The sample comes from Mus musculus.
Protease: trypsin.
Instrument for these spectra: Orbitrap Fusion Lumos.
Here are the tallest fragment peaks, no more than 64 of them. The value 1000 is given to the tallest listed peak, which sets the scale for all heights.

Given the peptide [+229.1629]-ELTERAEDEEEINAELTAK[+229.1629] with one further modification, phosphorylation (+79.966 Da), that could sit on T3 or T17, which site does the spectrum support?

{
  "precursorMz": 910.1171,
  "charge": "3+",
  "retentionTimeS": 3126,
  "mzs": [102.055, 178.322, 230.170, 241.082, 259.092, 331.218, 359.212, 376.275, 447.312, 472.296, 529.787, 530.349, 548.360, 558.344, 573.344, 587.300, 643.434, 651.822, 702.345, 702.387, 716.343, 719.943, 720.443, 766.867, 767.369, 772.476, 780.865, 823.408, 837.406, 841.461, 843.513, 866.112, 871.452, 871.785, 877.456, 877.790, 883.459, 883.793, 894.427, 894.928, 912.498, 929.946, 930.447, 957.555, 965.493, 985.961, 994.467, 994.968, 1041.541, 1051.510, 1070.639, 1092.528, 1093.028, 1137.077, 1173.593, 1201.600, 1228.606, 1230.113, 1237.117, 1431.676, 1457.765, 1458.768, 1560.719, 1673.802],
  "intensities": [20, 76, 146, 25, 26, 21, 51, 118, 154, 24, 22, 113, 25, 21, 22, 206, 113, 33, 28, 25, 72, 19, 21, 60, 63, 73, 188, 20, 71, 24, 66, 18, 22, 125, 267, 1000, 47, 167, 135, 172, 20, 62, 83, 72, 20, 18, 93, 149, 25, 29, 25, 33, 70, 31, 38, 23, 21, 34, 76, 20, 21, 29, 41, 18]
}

When tested against b(8)++ at 587.300, b(11)++ at 780.865 and b(13)++ at 894.427, the placement at T17 holds and the placement at T3 does not. site: T17 | peptide: [+229.1629]-ELTERAEDEEEINAELT[+79.9663]AK[+229.1629].

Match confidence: very strong, 99%
Labelled peaks: [(376.275, "y(1)"), (447.312, "y(2)"), (359.212, "b(1)"), (472.296, "b(2)"), (573.344, "b(3)"), (702.387, "b(4)"), (529.787, "b(7)++"), (1173.593, "b(8)"), (587.300, "b(8)++"), (651.822, "b(9)++"), (1431.676, "b(10)"), (716.343, "b(10)++"), (1560.719, "b(11)"), (780.865, "b(11)++"), (1673.802, "b(12)"), (837.406, "b(12)++"), (894.427, "b(13)++"), (929.946, "b(14)++"), (994.467, "b(15)++"), (530.349, "y(3)-H3PO4"), (643.434, "y(4)-H3PO4"), (772.476, "y(5)-H3PO4"), (843.513, "y(6)-H3PO4"), (957.555, "y(7)-H3PO4"), (1070.639, "y(8)-H3PO4"), (1457.765, "y(11)-H3PO4"), (841.461, "b(5)-NH3"), (912.498, "b(6)-NH3"), (1041.541, "b(7)-NH3"), (985.961, "b(15)-NH3++"), (1092.528, "b(17)-H3PO4++"), (331.218, "a(1)"), (877.456, "prec-H3PO4+++"), (241.082, "int. EE-H2O"), (259.092, "int. EE"), (102.055, "imm(E)"), (230.170, "whole tag"), (894.928, "b(13)++ M+1"), (930.447, "b(14)++ M+1"), (994.968, "b(15)++ M+1"), (1093.028, "b(17)-H3PO4++ M+1"), (1458.768, "y(11)-H3PO4 M+1")]